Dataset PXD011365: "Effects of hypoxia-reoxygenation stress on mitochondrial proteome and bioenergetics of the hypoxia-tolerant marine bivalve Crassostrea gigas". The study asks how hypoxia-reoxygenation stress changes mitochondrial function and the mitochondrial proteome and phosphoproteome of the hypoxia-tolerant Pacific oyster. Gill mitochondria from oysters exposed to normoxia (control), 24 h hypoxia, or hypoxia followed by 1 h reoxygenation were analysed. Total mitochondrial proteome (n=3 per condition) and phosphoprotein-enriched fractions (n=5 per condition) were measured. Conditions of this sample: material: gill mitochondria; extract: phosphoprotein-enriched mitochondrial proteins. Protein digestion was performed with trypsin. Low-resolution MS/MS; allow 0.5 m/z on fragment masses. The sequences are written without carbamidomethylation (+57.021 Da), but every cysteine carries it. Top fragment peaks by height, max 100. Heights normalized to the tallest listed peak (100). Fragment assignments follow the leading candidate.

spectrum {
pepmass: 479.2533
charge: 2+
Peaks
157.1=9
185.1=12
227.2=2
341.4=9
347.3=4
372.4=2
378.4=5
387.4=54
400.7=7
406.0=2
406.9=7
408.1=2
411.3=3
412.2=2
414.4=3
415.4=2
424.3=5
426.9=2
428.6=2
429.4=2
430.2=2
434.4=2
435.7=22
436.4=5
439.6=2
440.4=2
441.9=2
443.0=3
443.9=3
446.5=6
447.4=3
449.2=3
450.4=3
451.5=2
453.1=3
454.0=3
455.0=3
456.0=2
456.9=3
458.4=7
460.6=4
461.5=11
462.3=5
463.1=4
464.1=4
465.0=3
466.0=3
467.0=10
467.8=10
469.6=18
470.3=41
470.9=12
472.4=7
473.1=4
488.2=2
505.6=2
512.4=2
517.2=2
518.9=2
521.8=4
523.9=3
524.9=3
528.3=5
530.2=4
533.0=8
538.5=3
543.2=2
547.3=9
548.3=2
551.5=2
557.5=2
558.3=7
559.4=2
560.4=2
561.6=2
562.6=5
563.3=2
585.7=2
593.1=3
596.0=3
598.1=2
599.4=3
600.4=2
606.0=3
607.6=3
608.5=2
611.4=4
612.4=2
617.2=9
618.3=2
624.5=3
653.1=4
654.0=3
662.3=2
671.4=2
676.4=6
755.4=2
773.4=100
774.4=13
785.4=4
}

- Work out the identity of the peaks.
  y3 +TAR	347.3
y5 +TV	547.3
y6 +E	676.4
y7 +P	773.4
y7(2+)	387.4
y8(2+) +P	435.7
b2 +SP	185.1
b4 +PE	411.3
b6 +TV	611.4
a2 or y1-18	157.1
p-18(2+)	470.3
y5+i	548.3
b6+i	612.4
y7+i	774.4

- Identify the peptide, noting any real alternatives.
  SPPETVTAR, probability 0.99